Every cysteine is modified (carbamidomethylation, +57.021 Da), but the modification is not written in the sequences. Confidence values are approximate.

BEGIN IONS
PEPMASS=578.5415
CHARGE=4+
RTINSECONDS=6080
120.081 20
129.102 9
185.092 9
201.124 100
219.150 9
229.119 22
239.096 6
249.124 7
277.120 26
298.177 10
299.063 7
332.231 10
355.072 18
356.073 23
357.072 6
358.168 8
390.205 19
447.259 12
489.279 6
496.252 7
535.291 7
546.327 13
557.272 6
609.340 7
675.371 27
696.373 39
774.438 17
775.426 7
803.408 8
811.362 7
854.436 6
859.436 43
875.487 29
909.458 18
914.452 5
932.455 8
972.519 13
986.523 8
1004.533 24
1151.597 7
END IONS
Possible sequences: {"DLEFVKGENQFETVEVDGKK": "almost certain, 99%"}
PTMs: none; Theoretical neutral mass: 2310.1380 Da; Precursor error: -0.5 ppm; Bond coverage: 10 of 19; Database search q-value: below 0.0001; Observed mass: 2310.137 Da
Peak assignments:
201.12: a2
875.49: y8
675.37: y6
277.12: internal EF
1004.53: y9
229.12: b2
120.08: immonium F
390.21: internal LEF
774.44: y7
546.33: y5
447.26: y4
332.23: y3
129.10: y1-18
986.52: y9-18
1151.60: y10
249.12: internal EF-28
854.44: y15^2+
Another precursor seems to contribute: SPLYSISSFR/2 at m/z 578.80, with b2 185.09, b3 298.18, y4 496.25, y5 609.34, y6 696.37, y7 859.44, y8 972.52

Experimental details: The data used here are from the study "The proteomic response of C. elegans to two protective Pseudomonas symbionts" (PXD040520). Material from Caenorhabditis elegans was analysed. About 1,500 worms per replicate were lysed with SDS/guanidinium buffer, sonicated with glass beads, reduced, alkylated and digested by SP3. Label-free DDA HCD nanoLC-MS/MS used a 2 h gradient on a 50 cm C18 column with an Orbitrap Fusion Lumos. Experimental condition: material: whole body; genotype: wild type; treatment: Escherichia coli OP50 (control); time: 12 h post L4 (young adult); medium: peptone-free medium plates. The digest was prepared with trypsin. Recorded with HCD fragmentation (instrument: Orbitrap Fusion Lumos).